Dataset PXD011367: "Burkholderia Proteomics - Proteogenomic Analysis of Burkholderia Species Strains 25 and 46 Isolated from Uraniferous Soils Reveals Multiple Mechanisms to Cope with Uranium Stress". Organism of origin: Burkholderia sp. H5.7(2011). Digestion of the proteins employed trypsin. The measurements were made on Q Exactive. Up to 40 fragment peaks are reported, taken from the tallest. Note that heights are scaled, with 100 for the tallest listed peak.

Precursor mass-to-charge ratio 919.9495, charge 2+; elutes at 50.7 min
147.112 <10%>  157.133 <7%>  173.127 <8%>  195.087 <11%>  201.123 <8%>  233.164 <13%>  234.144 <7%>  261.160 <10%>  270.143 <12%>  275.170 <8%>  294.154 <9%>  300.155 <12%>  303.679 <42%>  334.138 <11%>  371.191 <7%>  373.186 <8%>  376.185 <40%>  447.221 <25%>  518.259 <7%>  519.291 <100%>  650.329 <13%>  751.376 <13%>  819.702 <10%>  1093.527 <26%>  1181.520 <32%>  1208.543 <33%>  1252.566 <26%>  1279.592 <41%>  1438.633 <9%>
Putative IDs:
1. LFDALADGGEVTMPFQK (confidence 99%)
Matched intensity: 69% | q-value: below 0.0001 | Order not fixed by the main ion series: L1-F2, G8-V11, P14-F15
Ions assigned: 147.112 is y1+, 173.127 is int. VT-CO, 201.123 is int. VT, 233.164 is a2+, 261.160 is b2+, 275.170 is y2+, 300.155 is int. DAL, 334.138 is int. FDA, 371.191 is int. DALA, 373.186 is int. PFQ, 376.185 is b3+, 447.221 is b4+, 519.291 is y4+, 650.329 is y5+, 751.376 is y6+, 1093.527 is y10+, 1208.543 is y11+, 1279.592 is y12+